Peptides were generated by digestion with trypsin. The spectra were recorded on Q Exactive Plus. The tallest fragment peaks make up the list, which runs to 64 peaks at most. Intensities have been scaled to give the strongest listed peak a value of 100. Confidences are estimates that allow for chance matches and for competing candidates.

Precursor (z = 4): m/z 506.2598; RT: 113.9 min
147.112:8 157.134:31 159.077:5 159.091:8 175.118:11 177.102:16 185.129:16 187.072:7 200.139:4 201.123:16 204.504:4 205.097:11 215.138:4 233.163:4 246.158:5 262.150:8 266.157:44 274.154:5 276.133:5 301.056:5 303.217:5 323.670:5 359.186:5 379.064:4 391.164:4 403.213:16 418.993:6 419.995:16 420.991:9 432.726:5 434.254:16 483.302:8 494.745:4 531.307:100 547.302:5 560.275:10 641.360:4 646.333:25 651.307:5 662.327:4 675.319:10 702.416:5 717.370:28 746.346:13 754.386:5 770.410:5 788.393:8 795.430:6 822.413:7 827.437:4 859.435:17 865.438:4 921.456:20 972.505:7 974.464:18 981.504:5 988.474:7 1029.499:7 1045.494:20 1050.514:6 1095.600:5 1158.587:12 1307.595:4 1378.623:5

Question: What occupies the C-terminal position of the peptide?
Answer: That is lysine (K).

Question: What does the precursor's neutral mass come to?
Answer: 2021.010 Da; that is (m/z − 1.00728) times 4.

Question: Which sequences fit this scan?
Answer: {"LAM[Oxidation]IREELEGFADPMRK": "99%"}

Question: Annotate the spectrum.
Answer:
147.112 y1
157.134 a2
159.077 int EG-28
177.102 int GF-28
185.129 b2
187.072 int EG
205.097 int GF
266.157 y4^2
276.133 int GFA
303.217 y2
323.670 y5^2
359.186 y6^2
391.164 int GFAD
432.726 y7^2
434.254 y3
531.307 y4
646.333 y5
717.370 y6
795.430 b7-64
859.435 b7
921.456 y8
1050.514 y9
1158.587 b10

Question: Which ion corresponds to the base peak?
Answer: The peak at m/z 531.307 is y4: the last 4 residues (PMRK), charge 1+.

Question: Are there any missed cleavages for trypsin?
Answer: Missed sites: 2, after R5 and R16.